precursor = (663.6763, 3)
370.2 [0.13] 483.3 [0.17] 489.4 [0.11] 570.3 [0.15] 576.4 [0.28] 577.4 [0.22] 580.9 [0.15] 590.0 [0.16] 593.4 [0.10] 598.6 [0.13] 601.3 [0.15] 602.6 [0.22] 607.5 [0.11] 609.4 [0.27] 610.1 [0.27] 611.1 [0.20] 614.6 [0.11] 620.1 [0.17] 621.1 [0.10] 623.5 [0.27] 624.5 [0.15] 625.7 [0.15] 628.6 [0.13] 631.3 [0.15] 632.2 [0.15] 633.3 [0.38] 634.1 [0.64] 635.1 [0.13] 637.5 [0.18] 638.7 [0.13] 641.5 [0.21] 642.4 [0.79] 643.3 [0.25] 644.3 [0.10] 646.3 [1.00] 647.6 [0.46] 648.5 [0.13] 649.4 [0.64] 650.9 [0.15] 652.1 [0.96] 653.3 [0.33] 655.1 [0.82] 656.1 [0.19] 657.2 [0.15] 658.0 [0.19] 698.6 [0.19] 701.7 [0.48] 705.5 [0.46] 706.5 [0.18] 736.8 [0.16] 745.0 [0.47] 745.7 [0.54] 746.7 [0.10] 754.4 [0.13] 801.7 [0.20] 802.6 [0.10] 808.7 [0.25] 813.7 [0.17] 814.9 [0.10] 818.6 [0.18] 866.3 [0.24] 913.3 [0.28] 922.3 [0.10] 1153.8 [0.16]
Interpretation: EEELSALRDQLESTQIK
Certainty: high, 99%
Calculated monoisotopic mass: 1988.0062 Da | Precursor mass error: +0.4 ppm | Matched intensity: 19% | Cleavages seen: 8 of 16 | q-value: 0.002 | Protein's organism: Mus musculus | Precursor neutral mass: 1988.007 Da
Explained peaks: y4 489.4; y5 576.4; y6 705.5; y7 818.6; y10^2 609.4; y12^2 701.7; y13^2 745.0; y15^2 866.3; b7-H2O 754.4; b3-H2O or y3-H2O 370.2; y14^2 or b14^2 801.7; y6 M+1 706.5

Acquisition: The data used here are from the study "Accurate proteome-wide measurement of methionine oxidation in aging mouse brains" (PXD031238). The biological material was derived from Mus musculus. Sample conditions: strain: C57BL/6; material: brain cortex. Proteins were proteolysed with trypsin. MS instrument: Orbitrap Fusion Lumos | fragmentation: CID. Fragment tolerance: 0.5 m/z.